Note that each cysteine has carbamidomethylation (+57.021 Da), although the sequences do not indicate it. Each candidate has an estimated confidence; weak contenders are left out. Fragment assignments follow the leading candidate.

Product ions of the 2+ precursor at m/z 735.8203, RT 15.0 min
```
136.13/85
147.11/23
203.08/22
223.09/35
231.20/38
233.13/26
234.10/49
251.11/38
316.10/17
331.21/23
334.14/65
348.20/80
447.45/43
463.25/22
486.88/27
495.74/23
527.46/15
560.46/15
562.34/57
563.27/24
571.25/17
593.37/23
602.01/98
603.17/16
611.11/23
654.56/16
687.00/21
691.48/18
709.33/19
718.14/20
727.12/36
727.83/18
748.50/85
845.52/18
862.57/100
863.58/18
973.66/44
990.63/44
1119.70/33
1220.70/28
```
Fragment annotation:
mz,ion
147.11,y(1)+ +K
234.10,y(2)+ +S
348.20,y(3)+ +N
447.45,y(4)+ +V
562.34,y(5)+ +D
691.48,y(6)+ +E
748.50,y(7)+ +G
862.57,y(8)+ +N
990.63,y(9)+ +Q
495.74,y(9)++
1119.70,y(10)+ +E
560.46,y(10)++
1220.70,y(11)+ +T
611.11,y(11)++
654.56,y(12)++ +S
251.11,b(2)+ +YS
331.21,y(3)-NH3+
845.52,y(8)-NH3+
486.88,y(9)-H2O++
233.13,b(2)-H2O+
334.14,b(3)-H2O+
463.25,b(4)-H2O+
223.09,a(2)+
727.12,p-H2O++
563.27,y(5)+ iso1
863.58,y(8)+ iso1
Peptide: YSTEQNGEDVNSK (99%)
Theoretical neutral mass: 1469.6270 Da
Precursor error: -0.7 ppm
Explained intensity: 68%
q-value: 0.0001
Order not fixed by the main ion series: none

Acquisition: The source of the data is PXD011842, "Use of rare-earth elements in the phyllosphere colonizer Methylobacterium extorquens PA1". Sample organism: Methylorubrum extorquens PA1. Sample details: strain: PA1; material: bacterial cells. Protein cleavage by trypsin. Instrument: Orbitrap Fusion; fragmentation: HCD. The fragment scans are low resolution (about ±0.5 m/z).